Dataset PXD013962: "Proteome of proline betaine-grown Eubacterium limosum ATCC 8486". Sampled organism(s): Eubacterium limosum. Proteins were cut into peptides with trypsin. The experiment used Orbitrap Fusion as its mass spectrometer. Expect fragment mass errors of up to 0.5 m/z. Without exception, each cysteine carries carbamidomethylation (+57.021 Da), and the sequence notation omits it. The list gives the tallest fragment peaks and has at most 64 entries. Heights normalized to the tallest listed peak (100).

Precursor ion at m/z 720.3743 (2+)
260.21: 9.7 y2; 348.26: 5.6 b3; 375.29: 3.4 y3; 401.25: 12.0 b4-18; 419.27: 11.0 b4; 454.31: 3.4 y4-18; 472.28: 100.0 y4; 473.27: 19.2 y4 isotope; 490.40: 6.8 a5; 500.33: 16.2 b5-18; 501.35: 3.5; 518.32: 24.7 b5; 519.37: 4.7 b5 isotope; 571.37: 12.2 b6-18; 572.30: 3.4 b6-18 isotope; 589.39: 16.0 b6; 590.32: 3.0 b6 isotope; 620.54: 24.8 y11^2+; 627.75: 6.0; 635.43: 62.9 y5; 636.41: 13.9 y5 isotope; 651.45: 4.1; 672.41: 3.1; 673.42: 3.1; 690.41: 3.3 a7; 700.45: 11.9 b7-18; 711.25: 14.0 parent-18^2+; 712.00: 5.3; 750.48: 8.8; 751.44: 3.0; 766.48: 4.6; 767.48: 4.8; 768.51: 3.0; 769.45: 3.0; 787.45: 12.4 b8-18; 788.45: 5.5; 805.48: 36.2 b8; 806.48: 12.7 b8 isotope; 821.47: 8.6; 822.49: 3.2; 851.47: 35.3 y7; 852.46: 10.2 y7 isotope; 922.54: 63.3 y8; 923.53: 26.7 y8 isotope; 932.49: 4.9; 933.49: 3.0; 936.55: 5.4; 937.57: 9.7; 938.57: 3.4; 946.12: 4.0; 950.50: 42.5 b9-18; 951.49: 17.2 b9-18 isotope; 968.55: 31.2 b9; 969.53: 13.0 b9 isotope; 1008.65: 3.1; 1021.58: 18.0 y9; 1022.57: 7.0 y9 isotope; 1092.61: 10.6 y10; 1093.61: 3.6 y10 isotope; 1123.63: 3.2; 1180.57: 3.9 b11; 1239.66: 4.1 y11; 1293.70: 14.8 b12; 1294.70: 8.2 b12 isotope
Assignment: SLFAVAESYPDLK
Assignment confidence: confident
Other candidates: none in contention
Molecular formula: C67H102N14O21
Theoretical neutral mass: 1438.7344 Da
Precursor error: -0.2 ppm
Intensity explained: 88%
Bonds covered: 10 of 12
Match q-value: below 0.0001
Measured neutral mass: 1438.734 Da